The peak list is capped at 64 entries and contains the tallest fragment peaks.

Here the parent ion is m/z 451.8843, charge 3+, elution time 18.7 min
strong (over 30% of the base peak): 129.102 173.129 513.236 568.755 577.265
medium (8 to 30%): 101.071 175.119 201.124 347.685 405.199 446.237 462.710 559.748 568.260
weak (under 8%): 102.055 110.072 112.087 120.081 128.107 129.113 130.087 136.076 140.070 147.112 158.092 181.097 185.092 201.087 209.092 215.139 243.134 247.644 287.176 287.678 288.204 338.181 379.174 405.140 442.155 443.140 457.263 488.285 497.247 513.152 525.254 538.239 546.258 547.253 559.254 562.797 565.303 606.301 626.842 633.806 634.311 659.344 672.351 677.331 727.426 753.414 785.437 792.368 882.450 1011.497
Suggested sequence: SLQTDDAERYR 0.99
PTMs: none
Formula: C55H88N18O22
Monoisotopic mass: 1352.6321 Da
Mass error: -0.7 ppm
Share of listed intensity explained: 68%
Backbone bonds with an ion: 9 of 10
Source protein: Chaperone protein HtpG (htpG, Q0RIP0)
Protein positions: 378-388
Organism: Frankia alni
Residues the ladder does not order: A7-E8
Labelled peaks: 173.129 is a2, 568.755 is y9-NH3++, 513.236 is y8++, 577.265 is y9++, 347.685 is y5++, 405.199 is y6++, 175.119 is y1, 568.260 is y9-H2O++, 201.124 is b2, 101.071 is imm Q, 462.710 is y7++, 338.181 is y2, 606.301 is y4-NH3, 112.087 is imm R-NH3, 792.368 is y6-NH3, 677.331 is y5-NH3, 158.092 is y1-NH3, 633.806 is y10++, 247.644 is y3++, 201.087 is int. AE, 102.055 is imm E, 129.113 is imm R, 136.076 is imm Y

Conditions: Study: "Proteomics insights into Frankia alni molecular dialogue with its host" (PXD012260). Taxonomy: Frankia alni ACN14a. Proteolytic enzyme: trypsin. The instrument used was Q Exactive.